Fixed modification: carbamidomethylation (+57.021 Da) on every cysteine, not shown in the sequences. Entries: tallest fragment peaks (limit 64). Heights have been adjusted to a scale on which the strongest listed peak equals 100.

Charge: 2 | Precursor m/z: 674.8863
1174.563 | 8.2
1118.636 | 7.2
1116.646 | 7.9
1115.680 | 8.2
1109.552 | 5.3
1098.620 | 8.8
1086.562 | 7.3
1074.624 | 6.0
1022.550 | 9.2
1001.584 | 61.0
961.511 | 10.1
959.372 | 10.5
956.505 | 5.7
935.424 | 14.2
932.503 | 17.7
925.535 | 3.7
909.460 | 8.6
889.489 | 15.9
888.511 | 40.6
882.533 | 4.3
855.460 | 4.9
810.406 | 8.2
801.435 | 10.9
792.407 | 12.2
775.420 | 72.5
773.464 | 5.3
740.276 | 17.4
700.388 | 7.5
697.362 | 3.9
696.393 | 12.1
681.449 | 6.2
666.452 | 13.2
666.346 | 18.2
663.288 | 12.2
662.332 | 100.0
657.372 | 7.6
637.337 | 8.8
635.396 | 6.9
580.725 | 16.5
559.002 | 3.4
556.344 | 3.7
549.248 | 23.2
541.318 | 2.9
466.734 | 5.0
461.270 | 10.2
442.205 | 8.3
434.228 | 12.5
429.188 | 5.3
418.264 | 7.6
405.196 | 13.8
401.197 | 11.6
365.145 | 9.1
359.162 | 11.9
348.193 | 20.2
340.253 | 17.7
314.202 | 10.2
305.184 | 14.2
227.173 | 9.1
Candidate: SFLLLILDEASK - 99%
Modifications: none
Theoretical neutral mass: 1347.7650 Da
Mass error: -5.1 ppm
From protein: Serine (or cysteine) peptidase inhibitor, clade A (alpha-1 antiproteinase, antitrypsin), member 16 (Serpina16, D3Z660)
Protein's organism: Mus musculus
Observed mass: 1347.758 Da
Order taken from the database: S1-L3, A10-K12
Annotation: 305.184 is y3 +ASK | 434.228 is y4 +E | 549.248 is y5 +D | 662.332 is y6 +L | 775.420 is y7 +I | 888.511 is y8 +L | 1001.584 is y9 +L | 348.193 is b3 +SFL | 461.270 is b4 +L | 556.344 is b5-H2O | 227.173 is internal LL

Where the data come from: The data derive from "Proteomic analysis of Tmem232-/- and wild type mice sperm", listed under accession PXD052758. Taxon: Mus musculus. The sample: material: sperm from caudal epididymis; time: 8 weeks old; multiplexed genotypes: Tmem232 knockout and wild type. Proteolytic enzyme: trypsin. The mass spectrometer was timsTOF Pro. Where isotope peaks gave a fragment's charge, it was converted to its singly charged m/z.